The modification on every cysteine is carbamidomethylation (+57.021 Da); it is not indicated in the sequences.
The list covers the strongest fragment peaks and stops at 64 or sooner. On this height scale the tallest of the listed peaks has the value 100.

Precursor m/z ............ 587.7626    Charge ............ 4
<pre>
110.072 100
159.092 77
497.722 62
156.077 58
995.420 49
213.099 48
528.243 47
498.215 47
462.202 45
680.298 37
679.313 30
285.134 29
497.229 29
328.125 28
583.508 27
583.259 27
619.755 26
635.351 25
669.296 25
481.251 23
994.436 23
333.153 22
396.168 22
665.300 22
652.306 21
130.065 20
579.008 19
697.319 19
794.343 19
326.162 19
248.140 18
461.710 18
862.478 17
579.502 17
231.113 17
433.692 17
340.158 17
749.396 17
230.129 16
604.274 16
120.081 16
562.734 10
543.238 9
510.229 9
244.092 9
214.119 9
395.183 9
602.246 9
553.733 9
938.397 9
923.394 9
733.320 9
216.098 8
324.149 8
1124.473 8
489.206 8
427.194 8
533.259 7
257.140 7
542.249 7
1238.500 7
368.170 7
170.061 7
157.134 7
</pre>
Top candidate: QFHFHWGAVNEGGSEHTVDGH
Probability correct: 99%
Error: +2.5 ppm
Source protein: Carbonic anhydrase 5A, mitochondrial (CA5A, P35218)
Protein positions: 128-148
Observed mass: 2347.021 Da
Labelled peaks: {"y1": 156.077, "y2": 213.099, "y3": 328.125, "y4": 427.194, "y5": 528.243, "y6": 665.300, "y6^2": 333.153, "y7": 794.343, "y9": 938.397, "y10": 995.420, "y10^2": 498.215, "y11": 1124.473, "y11^2": 562.734, "y12": 1238.500, "y12^2": 619.755, "y13^2": 669.296, "y15^2": 733.320, "b5": 697.319, "y5-18": 510.229, "y6-18^2": 324.149, "y11-18^2": 553.733, "b3-18": 395.183, "b3-17": 396.168, "b4-18": 542.249, "b4-17": 543.238, "b5-18": 679.313, "b5-17": 680.298, "b5-18^2": 340.158, "b6-17^2": 433.692, "b7-17": 923.394, "b7-18^2": 461.710, "b7-17^2": 462.202, "b8-17": 994.436, "b8-18^2": 497.229, "b8-17^2": 497.722, "b10-17^2": 604.274, "a2": 248.140, "p-18^4": 583.259, "p-17^4": 583.508, "internal VN": 214.119, "internal NE-28": 216.098, "internal NE": 244.092, "internal FH-28": 257.140, "internal FH": 285.134, "imm H": 110.072, "imm F": 120.081, "imm W": 159.092}

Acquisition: Derived from Homo sapiens. The fragmentation method was HCD.